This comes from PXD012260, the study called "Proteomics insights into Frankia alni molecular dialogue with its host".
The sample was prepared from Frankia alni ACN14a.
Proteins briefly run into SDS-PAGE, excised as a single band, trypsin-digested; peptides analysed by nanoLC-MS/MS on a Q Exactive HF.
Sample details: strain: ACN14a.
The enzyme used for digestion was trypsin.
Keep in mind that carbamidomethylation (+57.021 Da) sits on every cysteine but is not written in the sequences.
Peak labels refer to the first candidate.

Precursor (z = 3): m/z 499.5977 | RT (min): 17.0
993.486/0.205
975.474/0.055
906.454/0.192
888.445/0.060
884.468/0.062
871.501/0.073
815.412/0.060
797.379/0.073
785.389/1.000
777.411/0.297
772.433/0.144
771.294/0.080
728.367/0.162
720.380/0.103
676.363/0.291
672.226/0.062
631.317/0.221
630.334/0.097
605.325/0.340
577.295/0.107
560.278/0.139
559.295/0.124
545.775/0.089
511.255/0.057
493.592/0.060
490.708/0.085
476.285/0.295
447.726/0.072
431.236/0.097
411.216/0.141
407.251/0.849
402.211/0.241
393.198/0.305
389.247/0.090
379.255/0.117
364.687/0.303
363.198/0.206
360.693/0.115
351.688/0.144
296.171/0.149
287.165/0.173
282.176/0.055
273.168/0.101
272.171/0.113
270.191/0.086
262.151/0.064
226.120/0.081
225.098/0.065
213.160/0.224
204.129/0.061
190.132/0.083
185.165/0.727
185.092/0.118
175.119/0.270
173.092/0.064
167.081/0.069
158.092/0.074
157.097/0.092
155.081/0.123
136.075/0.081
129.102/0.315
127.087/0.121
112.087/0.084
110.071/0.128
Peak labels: 175.12 [y1], 262.15 [y2], 363.20 [y3], 476.29 [y4], 605.33 [y5], 676.36 [y6], 777.41 [y7], 906.45 [y8], 993.49 [y9], 545.78 [y10^2], 270.19 [b2], 407.25 [b3], 204.13 [b3^2], 296.17 [b5^2], 720.38 [b6], 360.69 [b6^2], 411.22 [b7^2], 511.26 [b9^2], 158.09 [y1-17], 888.45 [y8-18], 975.47 [y9-18], 127.09 [b2-17^2], 287.17 [b5-18^2], 351.69 [b6-18^2], 402.21 [b7-18^2], 379.26 [a3], 493.59 [precursor-18^3], 155.08 [int. TA-18], 157.10 [int. PS-28], 167.08 [int. PS-18], 173.09 [int. TA], 185.09 [int. PS], 110.07 [H immonium], 112.09 [R-17 immonium]
Interpretation: RLHPSETAELTSR
Confidence in the match: 99%
Could also be: nothing close
PTMs: none
Formula: C62H105N21O22
Monoisotopic mass: 1495.7743 Da
Error: -2.0 ppm
Explained intensity: 52%
Species: Frankia alni
Neutral mass: 1495.771 Da